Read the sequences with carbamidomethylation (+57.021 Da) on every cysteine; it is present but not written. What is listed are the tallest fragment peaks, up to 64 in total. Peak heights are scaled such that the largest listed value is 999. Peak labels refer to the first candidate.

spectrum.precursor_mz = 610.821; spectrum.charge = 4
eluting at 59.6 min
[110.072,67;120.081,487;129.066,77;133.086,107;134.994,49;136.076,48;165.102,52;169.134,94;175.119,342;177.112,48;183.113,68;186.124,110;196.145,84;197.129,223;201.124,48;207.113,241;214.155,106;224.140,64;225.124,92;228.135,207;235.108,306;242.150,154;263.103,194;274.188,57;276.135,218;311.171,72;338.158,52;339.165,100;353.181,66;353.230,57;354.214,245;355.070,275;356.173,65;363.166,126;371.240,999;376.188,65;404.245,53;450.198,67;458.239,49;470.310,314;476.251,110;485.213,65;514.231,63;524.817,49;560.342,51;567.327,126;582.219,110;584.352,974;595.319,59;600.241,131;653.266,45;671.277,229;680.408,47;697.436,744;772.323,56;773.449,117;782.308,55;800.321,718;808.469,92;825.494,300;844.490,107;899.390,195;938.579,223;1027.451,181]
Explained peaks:
mz,ion
175.119,y1+ +R
274.188,y2+ +V
371.240,y3+ +P
186.124,y3++
470.310,y4+ +V
584.352,y5+ +N
697.436,y6+ +I
825.494,y7+ +Q
938.579,y8+ +L
356.173,b3+ +AFH
485.213,b4+ +E
600.241,b5+ +D
671.277,b6+ +A
800.321,b7+ +E
899.390,b8+ +V
450.198,b8++
1027.451,b9+ +Q
514.231,b9++
353.230,y3-H2O+
354.214,y3-NH3+
567.327,y5-NH3+
680.408,y6-NH3+
808.469,y7-NH3+
338.158,b3-H2O+
653.266,b6-H2O+
782.308,b7-H2O+
772.323,a7+
169.134,int. VP-CO
183.113,int. LS-H2O
197.129,int. VP
201.124,int. LS
207.113,int. SF-CO
214.155,int. QL-CO
228.135,int. VQ
235.108,int. SF
242.150,int. QL
276.135,int. FQ
311.171,int. NVP
363.166,int. SFQ
476.251,int. QLSF
110.072,H immonium
120.081,F immonium
Proposed peptide: AFHEDAEVQLSFQLQINVPVR, probability 0.99
Mods: none
Elemental formula: C110H170N30O33
Monoisotopic mass: 2439.2547 Da
Matched intensity: 83%
Bond coverage: 15 of 20
Taxon: Homo sapiens
Neutral mass: 2439.255 Da
Residues whose order the peaks leave open: A1-H3, L10-Q13

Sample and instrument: Organism(s): Homo sapiens. The digestion used trypsin. Ion dissociation was performed by HCD.